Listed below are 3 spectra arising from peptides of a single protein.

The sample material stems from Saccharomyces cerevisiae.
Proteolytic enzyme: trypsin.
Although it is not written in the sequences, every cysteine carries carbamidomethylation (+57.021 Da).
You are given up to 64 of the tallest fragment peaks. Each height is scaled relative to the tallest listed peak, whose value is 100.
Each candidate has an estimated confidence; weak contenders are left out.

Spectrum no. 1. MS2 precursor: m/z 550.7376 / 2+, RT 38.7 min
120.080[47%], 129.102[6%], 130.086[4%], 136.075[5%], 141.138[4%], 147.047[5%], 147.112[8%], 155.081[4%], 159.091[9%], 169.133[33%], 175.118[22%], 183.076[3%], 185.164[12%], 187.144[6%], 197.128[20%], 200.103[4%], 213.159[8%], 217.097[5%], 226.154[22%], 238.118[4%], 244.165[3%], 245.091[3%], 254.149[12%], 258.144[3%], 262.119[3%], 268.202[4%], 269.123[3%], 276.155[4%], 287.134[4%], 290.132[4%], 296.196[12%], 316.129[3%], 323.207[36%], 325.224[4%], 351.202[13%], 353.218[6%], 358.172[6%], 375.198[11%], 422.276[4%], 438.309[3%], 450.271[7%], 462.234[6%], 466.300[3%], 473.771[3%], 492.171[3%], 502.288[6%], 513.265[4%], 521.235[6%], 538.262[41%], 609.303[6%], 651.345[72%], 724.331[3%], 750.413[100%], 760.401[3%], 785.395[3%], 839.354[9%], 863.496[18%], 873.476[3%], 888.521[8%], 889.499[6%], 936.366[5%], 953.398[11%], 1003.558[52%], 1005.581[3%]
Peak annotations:
y1 +K	147.11
y2 +E	276.16
y3 +W	462.23
y4 +F	609.30
y5 +D	724.33
y6 +D	839.35
y7 +N	953.40
b2 +FN	262.12
b4 +DD	492.17
y1-H2O	129.10
y1-NH3	130.09
y2-H2O	258.14
b2-NH3	245.09
F immonium	120.08
W immonium	159.09
Best match: FNDDFWEK
Certainty: 99%
Next best: none found

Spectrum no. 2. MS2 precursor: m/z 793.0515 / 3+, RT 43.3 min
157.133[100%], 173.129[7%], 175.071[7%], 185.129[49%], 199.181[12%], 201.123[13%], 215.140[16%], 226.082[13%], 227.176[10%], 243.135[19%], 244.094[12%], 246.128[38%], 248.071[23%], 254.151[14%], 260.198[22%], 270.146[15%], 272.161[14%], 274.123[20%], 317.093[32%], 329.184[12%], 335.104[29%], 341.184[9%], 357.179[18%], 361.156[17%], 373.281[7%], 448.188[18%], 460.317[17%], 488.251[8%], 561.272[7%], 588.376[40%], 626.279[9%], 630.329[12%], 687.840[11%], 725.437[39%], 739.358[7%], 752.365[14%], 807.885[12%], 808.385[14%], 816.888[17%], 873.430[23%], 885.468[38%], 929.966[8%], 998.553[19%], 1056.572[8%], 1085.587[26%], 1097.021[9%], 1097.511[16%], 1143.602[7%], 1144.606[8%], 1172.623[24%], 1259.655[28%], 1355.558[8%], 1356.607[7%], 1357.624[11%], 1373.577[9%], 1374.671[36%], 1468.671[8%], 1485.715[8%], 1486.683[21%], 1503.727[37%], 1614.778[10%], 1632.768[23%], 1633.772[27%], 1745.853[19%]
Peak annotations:
y2 +LK	260.20
y3 +L	373.28
y4 +S	460.32
y6 +GA	588.38
y7 +H	725.44
y8 +C	885.47
y9 +L	998.55
y10 +S	1085.59
y11 +S	1172.62
y12 +S	1259.66
y12²⁺	630.33
y13 +D	1374.67
y13²⁺	687.84
y14 +E	1503.73
y14²⁺	752.37
y15 +E	1632.77
y15²⁺	816.89
y16 +L	1745.85
y16²⁺	873.43
y17²⁺ +I	929.97
y20²⁺ +SSC	1097.02
b2 +AL	185.13
b3 +S	272.16
y14-H2O	1485.72
y14-NH3	1486.68
y15-H2O²⁺	807.89
b3-H2O	254.15
b4-H2O	341.18
a2	157.13
int LS-CO	173.13
int SS	175.07
int IL-CO	199.18
int LS	201.12
int LE-CO	215.14
int IL	227.18
int LE	243.14
int CI-CO	246.13
int SC	248.07
int CI	274.12
int SSC-H2O	317.09
int GASL	329.18
int SSC	335.10
int SCI	361.16
int LSSC	448.19
y15-H2O²⁺ iso1	808.39
y15 iso1	1633.77
Best match: ALSSCILEEDSSSLCHGASLLK
Certainty: 99%
Next best: none found

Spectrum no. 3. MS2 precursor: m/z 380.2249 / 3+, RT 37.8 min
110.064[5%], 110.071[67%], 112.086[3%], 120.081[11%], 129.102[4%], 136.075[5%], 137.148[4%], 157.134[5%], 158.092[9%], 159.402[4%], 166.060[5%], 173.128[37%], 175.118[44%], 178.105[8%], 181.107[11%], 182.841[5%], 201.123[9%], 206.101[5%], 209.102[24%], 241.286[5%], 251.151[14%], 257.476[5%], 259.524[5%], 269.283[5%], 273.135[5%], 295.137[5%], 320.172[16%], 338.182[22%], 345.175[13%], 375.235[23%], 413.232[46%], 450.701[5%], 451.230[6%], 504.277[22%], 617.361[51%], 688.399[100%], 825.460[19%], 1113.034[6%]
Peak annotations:
y1 +R	175.12
y3 +SL	375.24
y4 +E	504.28
y5 +L	617.36
y6 +A	688.40
y7 +H	825.46
y7²⁺	413.23
b2 +LS	201.12
y1-NH3	158.09
a2	173.13
int HA-CO	181.11
int HA	209.10
int LH	251.15
int SLH-H2O	320.17
int SLH	338.18
int HALE	451.23
H immonium	110.07
R-NH3 immonium	112.09
Best match: LSLHALESLR
Certainty: 99%
Next best: none found

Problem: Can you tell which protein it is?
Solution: ADP-ribosylation factor guanine nucleotide-exchange factor SEC7 (SEC7, P11075).